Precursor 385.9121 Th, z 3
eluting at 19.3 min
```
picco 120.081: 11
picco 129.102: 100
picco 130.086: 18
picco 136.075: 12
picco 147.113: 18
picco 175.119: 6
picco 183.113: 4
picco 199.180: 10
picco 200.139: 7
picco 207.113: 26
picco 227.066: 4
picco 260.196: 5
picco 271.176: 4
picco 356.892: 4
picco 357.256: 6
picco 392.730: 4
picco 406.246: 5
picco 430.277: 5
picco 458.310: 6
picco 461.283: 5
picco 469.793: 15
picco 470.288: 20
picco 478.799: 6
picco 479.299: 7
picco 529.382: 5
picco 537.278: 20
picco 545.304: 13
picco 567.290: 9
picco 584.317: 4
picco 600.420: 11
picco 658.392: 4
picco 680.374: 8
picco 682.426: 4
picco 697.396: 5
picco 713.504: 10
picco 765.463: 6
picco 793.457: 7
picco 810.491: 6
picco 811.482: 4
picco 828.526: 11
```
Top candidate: AKQDLARLLK (prob. 0.99)
Calculated monoisotopic mass: 1154.7135 Da
Precursor error: +0.8 ppm
Intensity explained: 56%
Fragment matches: y1-18 129.10; y1-17 130.09; y1 147.11; b2-17 183.11; b2 200.14; y2 260.20; y6^2 357.26; y8-18^2 469.79; y8-17^2 470.29; y8^2 478.80; y8^2 iso1 479.30; y4 529.38; y5 600.42; y6 713.50; y7 828.53

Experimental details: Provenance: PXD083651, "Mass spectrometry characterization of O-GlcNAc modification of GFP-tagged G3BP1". Organisms in this study: Homo sapiens and Rattus norvegicus. Sample conditions: strain: H9c2; material: cardiomyoblast cells, GFP-Trap eluate gel band; genotype: overexpression of human EGFP-G3BP1 (adenovirus); dose: MOI 50; time: 24 h after transduction; medium: DMEM with 10% fetal bovine serum; extract: GFP-Trap pull-down, in-gel trypsin digest; fraction: gel bands a-b (~79 kDa doublet). The proteins underwent trypsin digestion. Mass spectrometer: Orbitrap Fusion Lumos. Fragmentation method: HCD.